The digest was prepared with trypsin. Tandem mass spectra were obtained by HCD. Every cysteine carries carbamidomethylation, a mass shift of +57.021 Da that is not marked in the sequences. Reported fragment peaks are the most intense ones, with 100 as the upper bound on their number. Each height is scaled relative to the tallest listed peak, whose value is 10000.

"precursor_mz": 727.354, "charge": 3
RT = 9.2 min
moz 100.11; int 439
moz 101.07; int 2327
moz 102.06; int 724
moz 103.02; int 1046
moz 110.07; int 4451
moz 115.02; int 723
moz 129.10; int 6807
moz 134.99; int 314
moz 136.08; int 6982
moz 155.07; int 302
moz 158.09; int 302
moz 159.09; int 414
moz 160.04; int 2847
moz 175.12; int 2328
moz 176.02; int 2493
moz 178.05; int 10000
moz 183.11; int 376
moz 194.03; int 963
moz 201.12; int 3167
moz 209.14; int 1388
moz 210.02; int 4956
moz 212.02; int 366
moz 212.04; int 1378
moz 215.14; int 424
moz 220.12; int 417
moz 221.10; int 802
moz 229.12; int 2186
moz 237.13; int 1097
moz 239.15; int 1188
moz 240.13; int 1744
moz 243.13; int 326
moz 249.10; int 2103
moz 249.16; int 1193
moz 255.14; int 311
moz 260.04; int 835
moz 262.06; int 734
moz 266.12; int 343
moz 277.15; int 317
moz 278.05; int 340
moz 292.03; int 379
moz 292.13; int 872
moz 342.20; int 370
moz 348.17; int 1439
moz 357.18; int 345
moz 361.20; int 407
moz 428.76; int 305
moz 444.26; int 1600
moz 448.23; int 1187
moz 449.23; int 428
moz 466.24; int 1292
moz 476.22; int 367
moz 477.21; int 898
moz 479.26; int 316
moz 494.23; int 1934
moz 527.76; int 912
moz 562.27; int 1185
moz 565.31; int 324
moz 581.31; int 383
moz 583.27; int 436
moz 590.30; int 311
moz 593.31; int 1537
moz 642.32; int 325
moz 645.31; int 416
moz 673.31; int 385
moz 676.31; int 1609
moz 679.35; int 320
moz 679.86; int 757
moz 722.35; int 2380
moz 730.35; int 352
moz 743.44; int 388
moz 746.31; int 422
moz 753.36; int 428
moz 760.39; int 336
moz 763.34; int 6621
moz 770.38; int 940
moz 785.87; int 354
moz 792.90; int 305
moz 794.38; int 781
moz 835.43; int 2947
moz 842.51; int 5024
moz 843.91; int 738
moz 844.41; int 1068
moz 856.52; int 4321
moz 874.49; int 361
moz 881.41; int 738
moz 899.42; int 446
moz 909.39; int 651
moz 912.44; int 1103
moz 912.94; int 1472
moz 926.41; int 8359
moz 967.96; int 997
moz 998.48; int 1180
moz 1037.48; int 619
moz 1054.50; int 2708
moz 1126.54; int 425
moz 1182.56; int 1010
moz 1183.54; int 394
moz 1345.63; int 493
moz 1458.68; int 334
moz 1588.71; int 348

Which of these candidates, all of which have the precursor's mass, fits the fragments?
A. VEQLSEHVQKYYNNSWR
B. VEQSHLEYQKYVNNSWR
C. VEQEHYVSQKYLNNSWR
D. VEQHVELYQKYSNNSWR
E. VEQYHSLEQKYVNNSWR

D. The number of matched b and y ions is 8 for A, 8 for B, 8 for C, 23 for D and 8 for E.

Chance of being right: 99%
Ion assignments:
101.07 → Q immonium
102.06 → E immonium
110.07 → H immonium
136.08 → Y immonium
158.09 → y1-NH3+
159.09 → W immonium
175.12 → y1+
201.12 → a2+
209.14 → internal HV-CO
215.14 → internal EL-CO
229.12 → b2+
237.13 → internal HV
243.13 → internal EL
249.16 → internal LY-CO
266.12 → internal QH
277.15 → internal LY
292.13 → internal YQ
342.20 → internal VEL
357.18 → b3+
361.20 → y2+
448.23 → y3+
466.24 → a4+
476.22 → b4-H2O+
477.21 → b4-NH3+
479.26 → internal HVEL
494.23 → b4+
527.76 → y8++
562.27 → y4+
565.31 → a5+
583.27 → y9-NH3++
593.31 → b5+
673.31 → y10++
676.31 → y5+
722.35 → b6+
746.31 → y6-NH3+
763.34 → y6+
785.87 → y12-NH3++
794.38 → y12++
835.43 → b7+
843.91 → y13++
844.41 → y13++ M+1
909.39 → y7-NH3+
912.44 → y14++
912.94 → y14++ M+1
926.41 → y7+
967.96 → y15-NH3++
998.48 → b8+
1037.48 → y8-NH3+
1054.50 → y8+
1126.54 → b9+
1182.56 → y9+
1345.63 → y10+